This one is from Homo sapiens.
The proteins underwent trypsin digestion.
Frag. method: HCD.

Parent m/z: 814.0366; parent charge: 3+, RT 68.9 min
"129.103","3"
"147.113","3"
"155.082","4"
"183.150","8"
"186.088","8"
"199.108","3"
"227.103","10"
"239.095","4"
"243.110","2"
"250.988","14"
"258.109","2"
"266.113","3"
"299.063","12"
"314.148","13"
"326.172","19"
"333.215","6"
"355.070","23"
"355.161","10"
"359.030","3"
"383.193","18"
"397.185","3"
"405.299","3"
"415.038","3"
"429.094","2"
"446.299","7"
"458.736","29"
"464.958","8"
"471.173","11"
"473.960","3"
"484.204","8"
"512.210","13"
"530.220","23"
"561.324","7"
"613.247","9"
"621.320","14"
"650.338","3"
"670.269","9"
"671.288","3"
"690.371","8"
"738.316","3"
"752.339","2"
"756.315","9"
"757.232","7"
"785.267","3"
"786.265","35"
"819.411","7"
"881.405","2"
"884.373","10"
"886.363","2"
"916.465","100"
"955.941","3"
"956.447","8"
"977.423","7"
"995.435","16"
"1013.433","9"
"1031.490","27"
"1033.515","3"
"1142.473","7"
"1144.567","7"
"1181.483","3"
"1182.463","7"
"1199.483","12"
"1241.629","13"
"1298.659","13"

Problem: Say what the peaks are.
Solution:
ion	m/z
y1	147.11
y3	333.22
y4	446.30
y5	561.32
y6	690.37
y7	819.41
y8	916.47
y8(2+)	458.74
y9	1031.49
y10	1144.57
y11	1241.63
y11(2+)	621.32
y12	1298.66
y17(2+)	955.94
b3	186.09
b4	314.15
b6	530.22
b8	756.32
b9	884.37
b10	1013.43
b11	1142.47
b12	1199.48
y1-H2O	129.10
b5-H2O	397.19
b6-H2O	512.21
b8-H2O	738.32
b12-H2O	1181.48
b12-NH3	1182.46
internal GP	155.08
internal PE-CO	199.11
internal PE	227.10
internal GGQ	243.11
internal EQ	258.11
internal PLD	326.17
internal PEQ	355.16
internal GPLD	383.19
internal DPEE	471.17
internal PEQE	484.20
internal PEQEE	613.25
internal PEQEEG	670.27
internal PEEDLS	671.29

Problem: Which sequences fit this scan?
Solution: AGGQTDPEQEEGPLDPEEDLSVK
Match confidence: near certain
Lower-ranked matches: n/a

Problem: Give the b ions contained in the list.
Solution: b3, b4, b6, b8, b9, b10, b11 and b12.